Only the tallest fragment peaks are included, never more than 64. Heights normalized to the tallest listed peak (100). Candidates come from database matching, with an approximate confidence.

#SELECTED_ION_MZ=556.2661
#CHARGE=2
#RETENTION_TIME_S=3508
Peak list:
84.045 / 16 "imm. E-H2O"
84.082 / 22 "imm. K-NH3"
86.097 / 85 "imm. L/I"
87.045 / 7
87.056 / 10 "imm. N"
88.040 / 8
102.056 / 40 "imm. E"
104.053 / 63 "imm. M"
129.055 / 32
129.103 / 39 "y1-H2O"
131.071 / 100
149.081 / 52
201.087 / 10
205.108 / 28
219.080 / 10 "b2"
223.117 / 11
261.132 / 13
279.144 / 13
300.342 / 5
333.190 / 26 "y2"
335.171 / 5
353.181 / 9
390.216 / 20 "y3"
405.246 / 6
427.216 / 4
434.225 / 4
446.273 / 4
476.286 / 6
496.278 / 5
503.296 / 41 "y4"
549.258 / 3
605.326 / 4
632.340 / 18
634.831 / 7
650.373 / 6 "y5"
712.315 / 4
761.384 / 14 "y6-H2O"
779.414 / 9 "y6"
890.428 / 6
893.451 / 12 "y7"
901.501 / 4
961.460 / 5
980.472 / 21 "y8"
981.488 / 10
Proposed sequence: MSNEFLGWK
Confidence in the match: 0.99
Not ruled out: n/a
Explained intensity: 53%
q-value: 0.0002
From protein: FACT complex subunit SSRP1 (PF3D7_1441400, Q8IL56)
Precursor neutral mass: 1110.518 Da
Residues whose order the peaks leave open: W8-K9

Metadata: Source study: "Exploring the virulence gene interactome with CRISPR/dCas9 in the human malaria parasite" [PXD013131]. In terms of species, the sample is from Plasmodium falciparum 3D7. Recorded for this sample: strain: 3D7. For digestion, trypsin was used. The peptide ions were fragmented by HCD; the mass spectrometer was Q Exactive HF-X.